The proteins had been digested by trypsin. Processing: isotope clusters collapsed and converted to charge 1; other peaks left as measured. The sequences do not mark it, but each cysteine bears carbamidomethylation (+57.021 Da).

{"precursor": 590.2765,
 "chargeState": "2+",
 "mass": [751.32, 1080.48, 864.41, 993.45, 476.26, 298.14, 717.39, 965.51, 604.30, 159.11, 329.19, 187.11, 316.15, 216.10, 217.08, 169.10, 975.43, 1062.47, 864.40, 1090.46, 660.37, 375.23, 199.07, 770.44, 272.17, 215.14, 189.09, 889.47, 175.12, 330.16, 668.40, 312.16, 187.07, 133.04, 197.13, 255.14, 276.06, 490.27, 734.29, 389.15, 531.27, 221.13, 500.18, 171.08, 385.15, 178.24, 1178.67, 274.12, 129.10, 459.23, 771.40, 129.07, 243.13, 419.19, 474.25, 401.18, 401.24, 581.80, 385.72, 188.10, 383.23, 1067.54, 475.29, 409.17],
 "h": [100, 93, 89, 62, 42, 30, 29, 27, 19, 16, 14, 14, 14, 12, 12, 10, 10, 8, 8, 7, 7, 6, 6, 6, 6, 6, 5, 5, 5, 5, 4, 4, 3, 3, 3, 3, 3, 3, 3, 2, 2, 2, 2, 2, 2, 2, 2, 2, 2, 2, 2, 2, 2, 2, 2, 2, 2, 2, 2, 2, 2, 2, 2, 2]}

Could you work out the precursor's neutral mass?
Neutral mass = 2 × (m/z − 1.00728) = 1178.538 Da.

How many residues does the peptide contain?
A total of 10 residues.

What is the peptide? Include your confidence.
1) VSELCDFGPR	99%

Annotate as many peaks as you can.
751.32 y6, 1080.48 y9, 993.45 y8, 476.26 y4, 298.14 b3-H2O, 159.11 a2, 329.19 y3, 187.11 b2, 316.15 b3, 217.08 int SE, 169.10 b2-H2O, 975.43 y8-H2O, 1062.47 y9-H2O, 864.40 y7, 199.07 int SE-H2O, 272.17 y2, 215.14 int EL-CO, 189.09 int SE-CO, 175.12 y1, 312.16 y3-NH3, 133.04 imm(C(cam)), 255.14 y2-NH3, 276.06 int CD, 734.29 y6-NH3, 389.15 int LCD, 274.12 int LC, 459.23 y4-NH3, 243.13 int EL

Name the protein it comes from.
Clathrin light chain (LOC113508559, A0A7E5X4B0, Trichoplusia ni), residues 166 to 175.

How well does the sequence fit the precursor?
Error -0.5 ppm vs. calculated m/z 590.2768.

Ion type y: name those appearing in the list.
y1, y2, y3, y4, y6, y7, y8 and y9.